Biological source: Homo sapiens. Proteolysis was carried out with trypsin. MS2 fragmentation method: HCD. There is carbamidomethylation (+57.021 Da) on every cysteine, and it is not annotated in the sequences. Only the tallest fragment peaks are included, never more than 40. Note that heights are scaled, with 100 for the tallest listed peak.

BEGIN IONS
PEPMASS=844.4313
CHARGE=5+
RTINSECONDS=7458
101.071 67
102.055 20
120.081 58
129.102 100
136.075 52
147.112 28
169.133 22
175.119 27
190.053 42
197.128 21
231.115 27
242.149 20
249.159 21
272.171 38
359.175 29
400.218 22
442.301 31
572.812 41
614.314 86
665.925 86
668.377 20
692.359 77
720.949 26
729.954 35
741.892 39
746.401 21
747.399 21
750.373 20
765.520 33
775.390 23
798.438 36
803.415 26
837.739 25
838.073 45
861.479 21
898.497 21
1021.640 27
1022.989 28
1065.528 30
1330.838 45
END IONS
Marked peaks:
* 101.071 = Q immonium
* 102.055 = E immonium
* 120.081 = F immonium
* 136.075 = Y immonium
* 175.119 = y1
* 272.171 = y2
* 614.314 = y11 2+
* 692.359 = y13 2+
* 741.892 = y14 2+
* 798.438 = y15 2+
* 898.497 = b9
Potential peptides:
1. IKVSQAAAELQQYCMQNACKDALLVGVPAGSNPFREPR at M+1 (confidence 0.55)